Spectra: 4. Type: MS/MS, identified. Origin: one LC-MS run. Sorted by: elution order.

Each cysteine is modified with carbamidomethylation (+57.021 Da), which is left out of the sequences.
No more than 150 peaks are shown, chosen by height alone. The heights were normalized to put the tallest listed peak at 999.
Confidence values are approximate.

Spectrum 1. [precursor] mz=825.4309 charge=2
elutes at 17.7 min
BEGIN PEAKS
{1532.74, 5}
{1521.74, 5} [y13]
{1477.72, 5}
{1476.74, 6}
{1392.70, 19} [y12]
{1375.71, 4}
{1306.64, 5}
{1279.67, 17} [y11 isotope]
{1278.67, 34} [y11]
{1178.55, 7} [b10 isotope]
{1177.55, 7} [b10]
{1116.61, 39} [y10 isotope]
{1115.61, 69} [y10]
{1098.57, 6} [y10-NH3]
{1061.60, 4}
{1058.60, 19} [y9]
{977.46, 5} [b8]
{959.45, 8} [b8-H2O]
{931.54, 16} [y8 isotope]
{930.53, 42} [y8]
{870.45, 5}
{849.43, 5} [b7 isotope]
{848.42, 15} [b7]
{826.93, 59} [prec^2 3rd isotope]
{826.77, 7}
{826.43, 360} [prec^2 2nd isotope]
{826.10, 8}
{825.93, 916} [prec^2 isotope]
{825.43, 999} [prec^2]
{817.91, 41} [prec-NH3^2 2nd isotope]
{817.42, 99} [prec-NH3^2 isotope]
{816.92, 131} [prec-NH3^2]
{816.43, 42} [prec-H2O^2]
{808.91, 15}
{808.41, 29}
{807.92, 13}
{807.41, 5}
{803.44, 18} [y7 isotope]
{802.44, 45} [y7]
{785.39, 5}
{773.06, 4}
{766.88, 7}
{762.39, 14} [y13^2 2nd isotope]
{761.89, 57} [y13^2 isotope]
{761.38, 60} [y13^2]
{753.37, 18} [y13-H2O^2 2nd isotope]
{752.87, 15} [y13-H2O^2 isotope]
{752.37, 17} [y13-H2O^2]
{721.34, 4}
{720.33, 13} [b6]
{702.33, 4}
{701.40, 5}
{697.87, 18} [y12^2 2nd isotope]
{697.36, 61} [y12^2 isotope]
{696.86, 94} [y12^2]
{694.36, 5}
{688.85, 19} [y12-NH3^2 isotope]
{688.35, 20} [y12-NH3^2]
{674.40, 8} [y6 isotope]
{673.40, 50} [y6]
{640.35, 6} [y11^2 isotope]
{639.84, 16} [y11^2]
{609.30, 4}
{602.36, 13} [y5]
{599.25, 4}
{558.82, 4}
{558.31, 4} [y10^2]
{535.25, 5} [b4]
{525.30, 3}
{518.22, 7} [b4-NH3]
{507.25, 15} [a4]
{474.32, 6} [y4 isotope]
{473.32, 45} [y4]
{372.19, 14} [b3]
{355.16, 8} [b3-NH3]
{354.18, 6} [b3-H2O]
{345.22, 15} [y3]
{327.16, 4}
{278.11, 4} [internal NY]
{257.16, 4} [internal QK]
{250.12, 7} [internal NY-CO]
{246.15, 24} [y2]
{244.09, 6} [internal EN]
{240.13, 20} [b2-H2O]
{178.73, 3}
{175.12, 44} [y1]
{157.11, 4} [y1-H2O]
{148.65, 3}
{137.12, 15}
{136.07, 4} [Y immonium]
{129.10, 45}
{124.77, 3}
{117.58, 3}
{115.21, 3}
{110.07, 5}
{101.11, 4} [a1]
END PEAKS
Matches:
- KENYGQKEAEKVAR [0.99]

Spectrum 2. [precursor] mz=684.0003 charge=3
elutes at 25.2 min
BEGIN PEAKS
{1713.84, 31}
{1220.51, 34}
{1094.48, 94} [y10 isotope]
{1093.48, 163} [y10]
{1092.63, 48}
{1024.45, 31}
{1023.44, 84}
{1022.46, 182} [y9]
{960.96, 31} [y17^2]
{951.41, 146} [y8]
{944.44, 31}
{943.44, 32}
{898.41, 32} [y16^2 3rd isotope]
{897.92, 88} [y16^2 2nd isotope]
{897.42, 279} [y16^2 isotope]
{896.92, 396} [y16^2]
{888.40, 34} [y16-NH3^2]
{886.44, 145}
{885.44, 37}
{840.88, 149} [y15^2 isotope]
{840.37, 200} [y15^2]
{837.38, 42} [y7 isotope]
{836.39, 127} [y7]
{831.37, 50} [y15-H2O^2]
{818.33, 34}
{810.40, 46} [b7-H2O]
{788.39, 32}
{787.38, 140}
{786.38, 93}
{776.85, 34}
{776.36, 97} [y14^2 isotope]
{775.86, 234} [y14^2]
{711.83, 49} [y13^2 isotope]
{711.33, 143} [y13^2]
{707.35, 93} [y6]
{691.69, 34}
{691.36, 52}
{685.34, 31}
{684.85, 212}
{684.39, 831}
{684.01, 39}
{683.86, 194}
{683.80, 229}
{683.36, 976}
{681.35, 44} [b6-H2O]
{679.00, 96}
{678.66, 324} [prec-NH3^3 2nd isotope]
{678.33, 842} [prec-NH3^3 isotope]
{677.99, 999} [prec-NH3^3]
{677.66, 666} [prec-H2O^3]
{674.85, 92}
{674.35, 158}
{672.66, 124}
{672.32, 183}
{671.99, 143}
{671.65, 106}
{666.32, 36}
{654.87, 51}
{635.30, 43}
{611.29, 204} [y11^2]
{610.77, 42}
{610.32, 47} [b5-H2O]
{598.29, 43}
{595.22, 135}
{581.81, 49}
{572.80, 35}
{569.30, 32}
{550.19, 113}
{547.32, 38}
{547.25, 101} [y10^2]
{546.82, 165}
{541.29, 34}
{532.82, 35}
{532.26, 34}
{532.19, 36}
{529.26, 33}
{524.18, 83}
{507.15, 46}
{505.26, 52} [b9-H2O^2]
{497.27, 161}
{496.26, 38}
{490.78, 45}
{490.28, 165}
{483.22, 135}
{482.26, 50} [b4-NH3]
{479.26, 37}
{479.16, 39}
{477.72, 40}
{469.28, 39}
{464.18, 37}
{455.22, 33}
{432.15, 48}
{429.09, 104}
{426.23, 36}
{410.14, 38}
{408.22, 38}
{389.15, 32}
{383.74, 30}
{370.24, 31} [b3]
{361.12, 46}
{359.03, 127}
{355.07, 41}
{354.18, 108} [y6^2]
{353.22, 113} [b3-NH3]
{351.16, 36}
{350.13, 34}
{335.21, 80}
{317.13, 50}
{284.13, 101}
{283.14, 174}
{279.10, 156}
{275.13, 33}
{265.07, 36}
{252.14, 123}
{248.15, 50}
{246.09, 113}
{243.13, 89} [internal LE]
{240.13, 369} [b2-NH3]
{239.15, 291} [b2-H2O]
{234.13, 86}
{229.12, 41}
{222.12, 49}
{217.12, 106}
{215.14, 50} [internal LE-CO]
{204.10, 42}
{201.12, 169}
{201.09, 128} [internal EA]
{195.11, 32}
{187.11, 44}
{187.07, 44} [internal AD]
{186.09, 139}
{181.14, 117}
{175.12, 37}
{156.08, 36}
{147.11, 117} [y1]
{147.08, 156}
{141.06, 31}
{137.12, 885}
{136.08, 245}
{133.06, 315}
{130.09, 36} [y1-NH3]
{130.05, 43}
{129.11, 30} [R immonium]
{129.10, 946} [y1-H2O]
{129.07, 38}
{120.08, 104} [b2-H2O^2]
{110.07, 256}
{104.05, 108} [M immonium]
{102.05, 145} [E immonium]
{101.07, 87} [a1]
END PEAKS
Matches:
- QKLEEAEKAADESERGMK selected as M+1 [0.90]

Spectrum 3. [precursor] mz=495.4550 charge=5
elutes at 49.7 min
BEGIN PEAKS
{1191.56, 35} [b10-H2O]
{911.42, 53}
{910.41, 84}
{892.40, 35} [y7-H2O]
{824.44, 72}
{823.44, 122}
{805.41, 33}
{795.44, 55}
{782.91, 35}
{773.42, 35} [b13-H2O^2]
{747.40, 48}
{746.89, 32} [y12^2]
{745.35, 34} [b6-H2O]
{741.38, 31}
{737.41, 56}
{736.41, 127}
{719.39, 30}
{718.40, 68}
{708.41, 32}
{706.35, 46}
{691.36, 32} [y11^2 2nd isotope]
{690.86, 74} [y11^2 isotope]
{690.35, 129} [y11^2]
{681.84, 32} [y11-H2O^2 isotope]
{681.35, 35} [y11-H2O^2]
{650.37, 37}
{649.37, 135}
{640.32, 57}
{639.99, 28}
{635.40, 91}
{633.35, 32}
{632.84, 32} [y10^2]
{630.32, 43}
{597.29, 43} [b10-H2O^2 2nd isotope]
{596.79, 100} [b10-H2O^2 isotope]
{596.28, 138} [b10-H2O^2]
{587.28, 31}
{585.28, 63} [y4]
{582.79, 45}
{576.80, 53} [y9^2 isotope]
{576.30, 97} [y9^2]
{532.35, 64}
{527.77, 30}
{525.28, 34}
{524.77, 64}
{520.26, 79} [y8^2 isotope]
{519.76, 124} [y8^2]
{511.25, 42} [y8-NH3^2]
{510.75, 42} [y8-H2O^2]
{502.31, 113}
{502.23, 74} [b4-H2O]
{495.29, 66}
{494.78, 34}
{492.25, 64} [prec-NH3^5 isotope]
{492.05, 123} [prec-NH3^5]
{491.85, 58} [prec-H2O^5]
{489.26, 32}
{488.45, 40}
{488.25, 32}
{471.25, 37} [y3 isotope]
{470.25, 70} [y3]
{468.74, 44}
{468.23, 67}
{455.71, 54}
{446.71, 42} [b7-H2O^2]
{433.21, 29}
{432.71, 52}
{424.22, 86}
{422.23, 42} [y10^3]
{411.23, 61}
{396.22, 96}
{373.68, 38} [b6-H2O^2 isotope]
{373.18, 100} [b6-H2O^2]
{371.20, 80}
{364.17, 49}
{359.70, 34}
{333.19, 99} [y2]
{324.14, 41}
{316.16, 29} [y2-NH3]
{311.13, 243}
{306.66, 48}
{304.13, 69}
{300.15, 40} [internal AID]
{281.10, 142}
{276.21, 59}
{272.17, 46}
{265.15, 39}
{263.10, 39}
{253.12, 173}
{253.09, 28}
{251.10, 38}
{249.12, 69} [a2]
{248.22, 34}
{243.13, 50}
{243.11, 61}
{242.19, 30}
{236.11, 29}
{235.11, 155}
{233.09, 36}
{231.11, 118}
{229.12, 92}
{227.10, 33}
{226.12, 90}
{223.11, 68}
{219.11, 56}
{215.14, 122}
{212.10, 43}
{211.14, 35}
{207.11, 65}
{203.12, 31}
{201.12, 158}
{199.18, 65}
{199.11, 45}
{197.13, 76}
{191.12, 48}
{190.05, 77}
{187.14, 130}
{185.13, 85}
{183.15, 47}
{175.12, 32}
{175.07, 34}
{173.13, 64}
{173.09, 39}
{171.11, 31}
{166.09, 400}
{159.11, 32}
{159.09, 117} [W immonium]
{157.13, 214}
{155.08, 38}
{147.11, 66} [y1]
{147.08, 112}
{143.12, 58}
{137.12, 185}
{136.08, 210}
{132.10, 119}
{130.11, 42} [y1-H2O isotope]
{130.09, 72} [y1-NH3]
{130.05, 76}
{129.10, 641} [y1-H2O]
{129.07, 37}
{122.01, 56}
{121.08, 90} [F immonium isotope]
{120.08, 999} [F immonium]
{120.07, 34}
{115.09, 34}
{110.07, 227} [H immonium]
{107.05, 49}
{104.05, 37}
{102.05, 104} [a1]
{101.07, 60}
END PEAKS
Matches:
- EFKDKDFAIDIIKSTHDHWK [0.90]

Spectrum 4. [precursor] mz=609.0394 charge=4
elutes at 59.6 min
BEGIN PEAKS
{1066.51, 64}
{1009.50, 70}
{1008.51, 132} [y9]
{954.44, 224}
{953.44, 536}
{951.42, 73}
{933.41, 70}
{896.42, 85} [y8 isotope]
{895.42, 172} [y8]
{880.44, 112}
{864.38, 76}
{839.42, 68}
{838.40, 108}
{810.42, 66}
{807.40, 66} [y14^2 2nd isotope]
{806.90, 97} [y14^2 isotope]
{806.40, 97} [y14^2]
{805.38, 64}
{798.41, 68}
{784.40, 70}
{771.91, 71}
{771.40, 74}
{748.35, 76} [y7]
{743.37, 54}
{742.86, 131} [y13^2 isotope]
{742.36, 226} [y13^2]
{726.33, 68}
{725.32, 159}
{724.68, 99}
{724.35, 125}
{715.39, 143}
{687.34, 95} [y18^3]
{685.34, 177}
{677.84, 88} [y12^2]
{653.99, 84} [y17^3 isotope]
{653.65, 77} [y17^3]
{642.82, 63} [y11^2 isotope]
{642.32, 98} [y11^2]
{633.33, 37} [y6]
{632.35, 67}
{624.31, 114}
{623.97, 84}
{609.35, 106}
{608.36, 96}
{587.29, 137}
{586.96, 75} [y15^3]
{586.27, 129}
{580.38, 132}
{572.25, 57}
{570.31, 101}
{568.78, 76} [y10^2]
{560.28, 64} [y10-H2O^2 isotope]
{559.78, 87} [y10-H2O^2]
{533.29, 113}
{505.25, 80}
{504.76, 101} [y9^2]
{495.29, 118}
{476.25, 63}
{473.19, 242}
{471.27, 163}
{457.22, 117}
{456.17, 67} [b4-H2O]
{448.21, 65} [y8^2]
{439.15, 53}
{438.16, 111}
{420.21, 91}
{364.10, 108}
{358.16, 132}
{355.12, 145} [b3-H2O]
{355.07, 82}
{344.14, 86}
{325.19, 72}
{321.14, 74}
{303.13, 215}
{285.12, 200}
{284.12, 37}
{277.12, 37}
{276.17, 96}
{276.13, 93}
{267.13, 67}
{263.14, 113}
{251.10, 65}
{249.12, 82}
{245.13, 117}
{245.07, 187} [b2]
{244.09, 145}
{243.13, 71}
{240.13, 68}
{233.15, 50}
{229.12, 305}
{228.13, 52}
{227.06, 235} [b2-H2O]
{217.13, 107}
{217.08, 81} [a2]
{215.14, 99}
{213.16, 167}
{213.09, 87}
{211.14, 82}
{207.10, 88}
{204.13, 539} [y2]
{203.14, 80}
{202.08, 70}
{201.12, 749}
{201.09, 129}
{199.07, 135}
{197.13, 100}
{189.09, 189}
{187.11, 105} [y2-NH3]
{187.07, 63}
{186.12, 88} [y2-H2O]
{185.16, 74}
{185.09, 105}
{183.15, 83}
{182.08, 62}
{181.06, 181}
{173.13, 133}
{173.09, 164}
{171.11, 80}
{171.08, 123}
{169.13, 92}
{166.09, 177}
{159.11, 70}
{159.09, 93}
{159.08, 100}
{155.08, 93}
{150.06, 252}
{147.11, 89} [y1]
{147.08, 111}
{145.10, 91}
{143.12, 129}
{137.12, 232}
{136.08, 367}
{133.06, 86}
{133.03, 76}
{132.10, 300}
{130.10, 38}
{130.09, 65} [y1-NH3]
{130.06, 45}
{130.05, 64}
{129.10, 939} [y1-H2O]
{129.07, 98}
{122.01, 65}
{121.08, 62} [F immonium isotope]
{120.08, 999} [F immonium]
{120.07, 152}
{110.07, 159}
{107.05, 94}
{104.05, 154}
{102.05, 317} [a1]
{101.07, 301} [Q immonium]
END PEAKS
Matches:
- EDQTAEFKEAFQLFDRTGDGK selected as M+1 [0.90]

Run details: The sample was sourced from Homo sapiens. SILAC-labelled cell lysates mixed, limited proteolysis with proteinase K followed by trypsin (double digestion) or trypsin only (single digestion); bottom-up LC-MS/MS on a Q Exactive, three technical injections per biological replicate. Sample conditions: material: cell lysate; method: SILAC, Q Exactive; silac pair: MCF-10A vs MCF-7. Fragmented by HCD.